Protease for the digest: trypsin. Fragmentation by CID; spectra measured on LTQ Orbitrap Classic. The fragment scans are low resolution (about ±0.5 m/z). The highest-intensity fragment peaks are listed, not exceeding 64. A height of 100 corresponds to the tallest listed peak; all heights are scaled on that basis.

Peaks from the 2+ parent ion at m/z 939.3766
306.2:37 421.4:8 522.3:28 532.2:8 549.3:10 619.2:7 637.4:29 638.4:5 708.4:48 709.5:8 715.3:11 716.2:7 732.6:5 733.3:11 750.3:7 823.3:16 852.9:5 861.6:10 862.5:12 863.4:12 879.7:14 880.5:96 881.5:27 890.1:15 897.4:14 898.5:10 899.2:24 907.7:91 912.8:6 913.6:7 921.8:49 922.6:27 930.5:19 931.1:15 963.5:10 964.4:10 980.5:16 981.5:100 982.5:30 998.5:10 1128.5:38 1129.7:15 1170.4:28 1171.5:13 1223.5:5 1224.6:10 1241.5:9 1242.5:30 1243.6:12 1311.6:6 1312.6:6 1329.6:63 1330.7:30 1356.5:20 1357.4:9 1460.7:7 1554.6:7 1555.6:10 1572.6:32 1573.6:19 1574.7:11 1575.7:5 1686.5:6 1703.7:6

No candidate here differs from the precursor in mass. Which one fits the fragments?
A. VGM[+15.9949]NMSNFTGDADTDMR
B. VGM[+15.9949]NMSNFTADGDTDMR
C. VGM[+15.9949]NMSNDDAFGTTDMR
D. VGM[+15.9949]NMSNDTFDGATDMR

Pick A, VGM[+15.9949]NMSNFTGDADTDMR. Matches among the b and y ions: 24 for A, 21 for B, 17 for C and 16 for D.

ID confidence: good, 95%
Explained peaks:
306.2 y2
421.4 y3
522.3 y4
532.2 b5-17
549.3 b5
619.2 b6-17
637.4 y5
638.4 y5 iso1
708.4 y6
709.5 y6 iso1
733.3 b7-17
750.3 b7
823.3 y7
861.6 y15^2+
862.5 y8-18
880.5 y8
881.5 y8 iso1
890.1 y16^2+
897.4 b8
898.5 b8 iso1
930.5 p-18^2+
963.5 y9-18
980.5 b9-18
981.5 y9
982.5 y9 iso1
998.5 b9
1128.5 y10
1129.7 y10 iso1
1170.4 b11
1171.5 b11 iso1
1223.5 b12-18
1224.6 b12-17 or y11-18
1241.5 b12
1242.5 y11
1243.6 y11 iso1
1311.6 y12-18
1312.6 y12-17
1329.6 y12
1330.7 y12 iso1
1356.5 b13
1357.4 b13 iso1
1460.7 y13
1554.6 b15-18
1555.6 b15-17
1572.6 b15
1573.6 b15 iso1
1574.7 y14
1575.7 y14 iso1